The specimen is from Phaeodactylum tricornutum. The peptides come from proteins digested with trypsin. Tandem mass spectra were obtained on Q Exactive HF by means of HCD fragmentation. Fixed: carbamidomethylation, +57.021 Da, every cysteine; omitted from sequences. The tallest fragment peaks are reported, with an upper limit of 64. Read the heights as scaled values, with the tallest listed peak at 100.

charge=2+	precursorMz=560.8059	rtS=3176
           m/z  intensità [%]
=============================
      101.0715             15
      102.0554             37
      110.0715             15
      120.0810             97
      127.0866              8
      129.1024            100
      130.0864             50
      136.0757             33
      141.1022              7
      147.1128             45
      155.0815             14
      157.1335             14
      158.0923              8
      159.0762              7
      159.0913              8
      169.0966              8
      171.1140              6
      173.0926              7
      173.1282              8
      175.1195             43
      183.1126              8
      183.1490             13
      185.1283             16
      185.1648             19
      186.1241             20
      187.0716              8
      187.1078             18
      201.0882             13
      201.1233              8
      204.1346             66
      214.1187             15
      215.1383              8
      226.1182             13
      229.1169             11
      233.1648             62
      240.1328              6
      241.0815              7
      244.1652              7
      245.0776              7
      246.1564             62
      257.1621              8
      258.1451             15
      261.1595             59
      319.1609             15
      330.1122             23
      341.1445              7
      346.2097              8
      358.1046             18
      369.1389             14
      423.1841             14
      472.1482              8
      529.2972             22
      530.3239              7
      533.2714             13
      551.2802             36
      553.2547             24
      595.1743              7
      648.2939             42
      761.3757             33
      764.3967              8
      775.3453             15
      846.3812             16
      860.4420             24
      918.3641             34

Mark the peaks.
y(1) +R at 175.1195 | y(2) +A at 246.1564 | y(6) at 648.2939 | y(7) +I at 761.3757 | y(8) +V at 860.4420 | b(2) +LF at 261.1595 | y(1)-NH3 at 158.0923 | a(2) at 233.1648 | imm(E) at 102.0554 | imm(F) at 120.0810

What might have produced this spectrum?
LFVISEADAR, probability 98%

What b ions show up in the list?
b2.

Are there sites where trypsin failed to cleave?
Missed sites: 0.